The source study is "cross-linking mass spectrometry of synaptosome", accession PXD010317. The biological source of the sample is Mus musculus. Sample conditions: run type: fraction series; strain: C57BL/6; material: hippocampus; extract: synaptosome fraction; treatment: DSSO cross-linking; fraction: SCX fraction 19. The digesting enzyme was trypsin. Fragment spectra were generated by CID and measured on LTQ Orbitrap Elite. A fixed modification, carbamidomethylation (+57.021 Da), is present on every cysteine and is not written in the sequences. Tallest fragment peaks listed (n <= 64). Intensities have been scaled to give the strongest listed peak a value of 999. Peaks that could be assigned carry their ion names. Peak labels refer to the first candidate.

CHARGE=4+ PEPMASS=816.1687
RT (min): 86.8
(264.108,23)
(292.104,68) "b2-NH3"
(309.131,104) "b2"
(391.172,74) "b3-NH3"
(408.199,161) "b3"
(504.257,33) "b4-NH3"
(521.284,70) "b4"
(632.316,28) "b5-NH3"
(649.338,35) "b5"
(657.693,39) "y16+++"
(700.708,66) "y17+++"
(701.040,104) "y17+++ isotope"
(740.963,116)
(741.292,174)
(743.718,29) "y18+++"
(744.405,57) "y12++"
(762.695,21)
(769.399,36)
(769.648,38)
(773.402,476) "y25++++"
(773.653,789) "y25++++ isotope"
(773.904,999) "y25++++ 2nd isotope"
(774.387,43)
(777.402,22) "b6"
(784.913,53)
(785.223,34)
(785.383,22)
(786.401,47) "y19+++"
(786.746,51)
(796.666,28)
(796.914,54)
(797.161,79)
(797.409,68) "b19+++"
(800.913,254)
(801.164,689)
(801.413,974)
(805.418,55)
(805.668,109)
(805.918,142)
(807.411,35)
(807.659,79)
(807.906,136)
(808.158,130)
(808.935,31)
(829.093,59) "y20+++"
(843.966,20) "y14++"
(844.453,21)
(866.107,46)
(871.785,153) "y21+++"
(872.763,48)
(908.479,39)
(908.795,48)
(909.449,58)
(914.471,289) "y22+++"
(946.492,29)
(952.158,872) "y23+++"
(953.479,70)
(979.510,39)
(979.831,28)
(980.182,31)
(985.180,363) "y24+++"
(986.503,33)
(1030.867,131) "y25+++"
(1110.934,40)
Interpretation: [+43.0058]-QHVLQQQQEERQAQFALQREQLAQQR
Match probability: 30%
Lower-ranked matches: something unlisted, probability 70%